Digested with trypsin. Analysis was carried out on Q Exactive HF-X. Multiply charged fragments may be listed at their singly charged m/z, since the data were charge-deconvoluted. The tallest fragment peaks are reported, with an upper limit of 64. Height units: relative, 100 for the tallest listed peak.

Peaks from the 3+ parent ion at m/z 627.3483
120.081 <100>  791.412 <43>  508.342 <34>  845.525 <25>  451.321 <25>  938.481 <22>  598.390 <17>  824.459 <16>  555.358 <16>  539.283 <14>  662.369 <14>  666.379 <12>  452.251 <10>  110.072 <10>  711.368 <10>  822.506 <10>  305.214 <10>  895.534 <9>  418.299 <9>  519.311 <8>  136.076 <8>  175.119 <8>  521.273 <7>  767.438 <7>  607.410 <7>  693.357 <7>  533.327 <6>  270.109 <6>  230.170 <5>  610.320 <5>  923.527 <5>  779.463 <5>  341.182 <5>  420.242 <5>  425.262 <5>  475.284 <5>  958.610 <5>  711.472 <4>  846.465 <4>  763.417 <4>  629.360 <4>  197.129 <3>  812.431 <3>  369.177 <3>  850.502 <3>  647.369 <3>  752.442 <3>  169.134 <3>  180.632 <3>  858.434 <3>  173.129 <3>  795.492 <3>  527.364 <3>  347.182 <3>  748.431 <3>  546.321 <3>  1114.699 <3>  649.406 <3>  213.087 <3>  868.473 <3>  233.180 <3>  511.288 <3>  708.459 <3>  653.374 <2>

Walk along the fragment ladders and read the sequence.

The precursor at m/z 627.3483, charge 3+, has a neutral mass of 1879.023 Da.

We read the y series from the C-terminus, starting from water plus a proton (19.018):
y1 451.321: +432.303 = K(+304.21)
y2 508.342: +57.021 = G
y3 607.410: +99.068 = V
y4 708.459: +101.049 = T
y5 795.492: +87.033 = S
MH+ exceeds the last y ion by 1084.54, corresponding to residues left unassigned

b ions in order from the N-terminus, measured from a proton (1.007):
b1 420.242: +419.235 = D with the terminal +304.21
b2 533.327: +113.085 = L/I
b3 662.369: +129.042 = E
b4 791.412: +129.043 = E
b5 938.481: +147.069 = F

Across the two ladders, b 938.481 to the complement of y 795.492: 147.06 = F

[+304.2071]-DLEEFFSTVGK[+304.2071] matches; calculated mass 1879.022 Da. These steps cannot tell L from I.

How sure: very high
Fragment ions: y1 451.321, y2 508.342, y3 607.410, y4 708.459, y5 795.492, b1 420.242, b2 533.327, b3 662.369, b4 791.412, b5 938.481, a4 763.417, F immonium 120.081, cleaved tag 305.214